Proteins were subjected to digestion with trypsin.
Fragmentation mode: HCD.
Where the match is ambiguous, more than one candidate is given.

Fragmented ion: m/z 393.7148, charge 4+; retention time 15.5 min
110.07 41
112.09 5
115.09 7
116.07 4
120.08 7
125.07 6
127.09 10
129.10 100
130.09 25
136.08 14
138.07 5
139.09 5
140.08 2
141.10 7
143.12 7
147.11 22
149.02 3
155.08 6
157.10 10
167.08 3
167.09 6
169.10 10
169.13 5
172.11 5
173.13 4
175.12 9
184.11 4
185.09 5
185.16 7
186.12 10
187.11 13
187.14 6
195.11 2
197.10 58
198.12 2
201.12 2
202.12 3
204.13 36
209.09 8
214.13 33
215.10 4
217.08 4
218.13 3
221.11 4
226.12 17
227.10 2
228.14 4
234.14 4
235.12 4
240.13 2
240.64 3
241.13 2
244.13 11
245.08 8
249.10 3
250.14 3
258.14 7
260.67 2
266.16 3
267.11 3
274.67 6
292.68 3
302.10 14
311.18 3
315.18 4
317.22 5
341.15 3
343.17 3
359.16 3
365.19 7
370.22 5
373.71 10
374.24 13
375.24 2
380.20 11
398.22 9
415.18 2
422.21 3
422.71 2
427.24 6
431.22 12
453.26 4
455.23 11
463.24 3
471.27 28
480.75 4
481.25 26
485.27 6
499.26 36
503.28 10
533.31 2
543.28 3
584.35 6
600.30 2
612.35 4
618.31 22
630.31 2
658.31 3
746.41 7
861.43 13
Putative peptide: GRPSTIVDKDEGLGK
How sure: near certain
PTMs: none
Calculated monoisotopic mass: 1570.8315 Da
Explained intensity: 67%
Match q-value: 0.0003
Measured neutral mass: 1570.830 Da
Peak labels: 112.09 = imm R-NH3, 129.10 = y1-H2O, 130.09 = y1-NH3, 147.11 = y1, 157.10 = int. PS-CO, 167.08 = int. PS-H2O, 185.09 = int. PS, 186.12 = y2-H2O, 187.11 = y2-NH3, 197.10 = b2-NH3, 204.13 = y2, 214.13 = b2, 215.10 = int. VD, 217.08 = int. DE-CO, 228.14 = int. GLG, 241.13 = b5-H2O²⁺, 244.13 = int. DK, 245.08 = int. DE, 250.14 = b5²⁺, 302.10 = int. DEG, 311.18 = b3, 317.22 = y3, 359.16 = int. DKD, 365.19 = y7-NH3²⁺, 370.22 = a4, 373.71 = y7²⁺, 374.24 = y4, 380.20 = b4-H2O, 398.22 = b4, 415.18 = int. DEGL, 422.21 = y8-H2O²⁺, 422.71 = y8-NH3²⁺, 431.22 = y8²⁺, 471.27 = a5, 480.75 = y9²⁺, 481.25 = b5-H2O, 485.27 = y5-H2O, 499.26 = b5, 503.28 = y5, 584.35 = a6, 600.30 = y6-H2O, 612.35 = b6, 618.31 = y6, 746.41 = y7, 861.43 = y8